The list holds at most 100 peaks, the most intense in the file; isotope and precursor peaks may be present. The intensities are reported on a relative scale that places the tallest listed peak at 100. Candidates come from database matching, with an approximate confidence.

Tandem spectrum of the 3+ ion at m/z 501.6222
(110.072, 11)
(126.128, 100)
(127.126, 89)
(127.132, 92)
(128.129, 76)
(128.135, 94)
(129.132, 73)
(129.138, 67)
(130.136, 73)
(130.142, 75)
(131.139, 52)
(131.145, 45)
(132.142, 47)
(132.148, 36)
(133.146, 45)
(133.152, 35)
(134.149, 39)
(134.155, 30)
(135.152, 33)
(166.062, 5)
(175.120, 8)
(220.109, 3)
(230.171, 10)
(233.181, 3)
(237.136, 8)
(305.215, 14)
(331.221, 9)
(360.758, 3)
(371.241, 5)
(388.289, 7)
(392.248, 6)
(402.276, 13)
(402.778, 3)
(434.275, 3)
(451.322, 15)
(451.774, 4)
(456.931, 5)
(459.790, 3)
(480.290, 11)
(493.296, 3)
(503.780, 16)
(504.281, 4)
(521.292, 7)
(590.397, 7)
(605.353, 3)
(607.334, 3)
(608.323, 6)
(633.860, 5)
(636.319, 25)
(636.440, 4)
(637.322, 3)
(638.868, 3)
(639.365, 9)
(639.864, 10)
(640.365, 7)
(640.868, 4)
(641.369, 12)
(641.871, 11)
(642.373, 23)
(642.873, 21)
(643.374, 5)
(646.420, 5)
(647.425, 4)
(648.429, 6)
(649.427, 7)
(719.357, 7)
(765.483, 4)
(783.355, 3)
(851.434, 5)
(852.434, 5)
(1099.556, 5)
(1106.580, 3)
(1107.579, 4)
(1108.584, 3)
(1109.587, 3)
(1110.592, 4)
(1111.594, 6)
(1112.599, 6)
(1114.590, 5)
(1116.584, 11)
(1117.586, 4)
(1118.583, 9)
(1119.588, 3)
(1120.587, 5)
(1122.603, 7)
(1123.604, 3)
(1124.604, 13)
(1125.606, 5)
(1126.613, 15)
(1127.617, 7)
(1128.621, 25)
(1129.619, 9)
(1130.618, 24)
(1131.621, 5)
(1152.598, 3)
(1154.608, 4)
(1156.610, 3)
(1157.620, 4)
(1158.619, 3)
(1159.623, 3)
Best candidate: (tmtpro)-SEDM(ox)LRK(tmtpro) - 0.95
Monoisotopic mass: 1501.8420 Da | Bonds covered: 5 of 6 | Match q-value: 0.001
Labelled peaks: [(451.322, "y1"), (360.758, "y3++"), (434.275, "y4++"), (392.248, "b1"), (521.292, "b2"), (636.319, "b3"), (783.355, "b4"), (590.397, "y2-NH3"), (402.276, "y4-CH4SO++"), (719.357, "b4-CH4SO"), (493.296, "a2"), (608.323, "a3"), (480.290, "precursor-CH4SO+++"), (305.215, "cleaved tag"), (126.128, "reporter ion"), (127.126, "reporter ion"), (127.132, "reporter ion"), (128.129, "reporter ion"), (128.135, "reporter ion"), (129.132, "reporter ion"), (129.138, "reporter ion"), (130.136, "reporter ion"), (130.142, "reporter ion"), (131.139, "reporter ion"), (131.145, "reporter ion"), (132.142, "reporter ion"), (132.148, "reporter ion"), (133.146, "reporter ion"), (133.152, "reporter ion"), (134.149, "reporter ion"), (134.155, "reporter ion"), (135.152, "reporter ion"), (402.778, "y4-CH4SO++ isotope"), (637.322, "b3 isotope")]

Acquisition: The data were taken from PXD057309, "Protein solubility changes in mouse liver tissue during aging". Sample species: Mus musculus. Sample details: run type: fraction series; material: liver; fraction: 40. Peptides were generated by digestion with trypsin. How were the spectra acquired? On Orbitrap Exploris 480, using HCD.